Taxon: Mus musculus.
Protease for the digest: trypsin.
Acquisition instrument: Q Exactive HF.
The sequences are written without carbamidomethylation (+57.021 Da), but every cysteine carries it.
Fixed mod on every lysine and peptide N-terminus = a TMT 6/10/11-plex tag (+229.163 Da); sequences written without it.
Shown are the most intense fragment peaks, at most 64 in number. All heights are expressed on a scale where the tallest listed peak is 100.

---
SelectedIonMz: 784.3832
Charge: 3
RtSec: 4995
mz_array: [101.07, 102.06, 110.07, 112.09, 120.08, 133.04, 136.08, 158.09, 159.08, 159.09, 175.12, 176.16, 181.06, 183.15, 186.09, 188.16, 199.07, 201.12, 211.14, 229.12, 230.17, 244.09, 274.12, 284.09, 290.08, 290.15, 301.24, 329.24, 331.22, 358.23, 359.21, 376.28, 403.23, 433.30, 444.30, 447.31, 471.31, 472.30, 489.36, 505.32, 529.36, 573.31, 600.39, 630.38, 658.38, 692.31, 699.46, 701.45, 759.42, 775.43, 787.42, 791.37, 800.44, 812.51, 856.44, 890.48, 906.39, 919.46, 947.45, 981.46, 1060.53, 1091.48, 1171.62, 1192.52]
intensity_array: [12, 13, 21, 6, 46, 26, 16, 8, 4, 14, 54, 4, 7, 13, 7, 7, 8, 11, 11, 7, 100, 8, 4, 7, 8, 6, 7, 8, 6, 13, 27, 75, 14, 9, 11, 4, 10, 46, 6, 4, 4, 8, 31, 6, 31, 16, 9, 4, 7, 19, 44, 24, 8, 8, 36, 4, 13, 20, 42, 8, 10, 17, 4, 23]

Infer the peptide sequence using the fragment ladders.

With m/z 784.3832 and charge 3+, the precursor has a neutral mass of 2350.128 Da.

y ions: C-terminus first, starting mass water plus a proton (19.018):
y1 175.12: +156.10 = R
y2 290.15: +115.03 = D
y3 403.23: +113.08 = L/I
y5 692.31: +289.08 = possibly C(+57.02) + E (order not shown)
y6 791.37: +99.06 = V
y7 906.39: +115.02 = D
y9 1091.48: +185.09 = possibly A + N, or G + Q (order not shown)
y10 1192.52: +101.04 = T
Delta mass, final y ion to intact peptide (MH+): 1158.62 = an unresolved gap

The b series goes from the N-terminus, and its starting value is a proton (1.007):
b1 359.21: +358.20 = E with the terminal +229.16
b2 472.30: +113.09 = L/I
b3 658.38: +186.08 = W
b4 787.42: +129.04 = E
b5 947.45: +160.03 = C(+57.02)
b6 1060.53: +113.08 = L/I

Across the two ladders, b 1060.53 to the complement of y 1192.52: 99.09 = V

The steps fix ELWECLVT[gap 185.09]DV[gap 289.08]LDR, where a mass stands for residues that they leave open. L = Leu or Ile.

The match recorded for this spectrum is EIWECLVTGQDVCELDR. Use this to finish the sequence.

Gap 185.09 -> GQ (185.080)
Gap 289.08 -> C[+57.0215]E (289.073)
The whole peptide comes to 2350.114 Da, against 2350.128 measured.

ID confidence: 0.99
Labelled peaks: {"Imm-Q": 101.07, "Imm-E": 102.06, "Imm-R-NH3": 112.09, "Imm-C(cam)": 133.04, "y1-NH3+": 158.09, "Imm-W": 159.09, "y1+": 175.12, "whole tag": 230.17, "y2+": 290.15, "a1+": 331.22, "b1+": 359.21, "y3+": 403.23, "a2+": 444.30, "b2+": 472.30, "a3+": 630.38, "b3+": 658.38, "y5+": 692.31, "a4+": 759.42, "b4+": 787.42, "y6+": 791.37, "y7+": 906.39, "a5+": 919.46, "b5+": 947.45, "b6+": 1060.53, "y9+": 1091.48, "y10+": 1192.52}